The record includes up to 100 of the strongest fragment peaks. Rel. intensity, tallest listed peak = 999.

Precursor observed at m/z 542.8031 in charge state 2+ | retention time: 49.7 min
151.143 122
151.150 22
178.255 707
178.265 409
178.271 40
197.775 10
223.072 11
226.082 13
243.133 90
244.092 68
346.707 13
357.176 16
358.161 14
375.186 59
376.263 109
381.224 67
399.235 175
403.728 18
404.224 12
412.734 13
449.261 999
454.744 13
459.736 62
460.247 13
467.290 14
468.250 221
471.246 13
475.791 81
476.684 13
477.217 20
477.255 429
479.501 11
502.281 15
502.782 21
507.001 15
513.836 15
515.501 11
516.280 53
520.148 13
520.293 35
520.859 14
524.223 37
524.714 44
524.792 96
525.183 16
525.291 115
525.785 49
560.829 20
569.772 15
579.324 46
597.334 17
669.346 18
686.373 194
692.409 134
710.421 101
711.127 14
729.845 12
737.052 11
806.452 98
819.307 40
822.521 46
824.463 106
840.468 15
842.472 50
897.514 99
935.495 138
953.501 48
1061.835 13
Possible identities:
#1 ELRPTLNEL (99%)
Mods: none; Molecular formula: C47H81N13O16; Calculated monoisotopic mass: 1083.5924 Da; Error: -0.7 ppm; Share of listed intensity explained: 37%; Bond coverage: 6 of 8; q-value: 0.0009; Protein match: Cytochrome c oxidase subunit 5A, mitochondrial (COX5A, P20674); Location: 129-137; Observed mass: 1083.592 Da
Identified fragments: {"b2": 243.13, "b6-18^2+": 346.71, "y3-18": 357.18, "y3-17": 358.16, "y3": 375.19, "b3-18": 381.22, "b3": 399.24, "b7-18^2+": 403.73, "b7-17^2+": 404.22, "b7^2+": 412.73, "b8-18^2+": 468.25, "y4-17": 471.25, "b8^2+": 477.26, "b5-18": 579.32, "b5": 597.33, "y6-17": 669.35, "y6": 686.37, "b6-18": 692.41, "b6": 710.42, "b7-18": 806.45, "b7": 824.46, "y7": 842.47, "b8-18": 935.50, "b8": 953.50}

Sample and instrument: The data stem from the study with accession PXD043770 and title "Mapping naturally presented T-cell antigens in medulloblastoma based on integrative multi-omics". Taxonomy: Homo sapiens. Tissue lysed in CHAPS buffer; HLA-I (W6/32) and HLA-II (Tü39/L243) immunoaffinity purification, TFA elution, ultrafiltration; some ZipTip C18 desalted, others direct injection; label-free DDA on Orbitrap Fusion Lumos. Conditions of this sample: material: brain tumor tissue; clinical group: medulloblastoma; extract: HLA class I immunoprecipitation (W6/32). Digestion protocol: none (no protease). Fragmentation: CID; instrument: Orbitrap Fusion Lumos.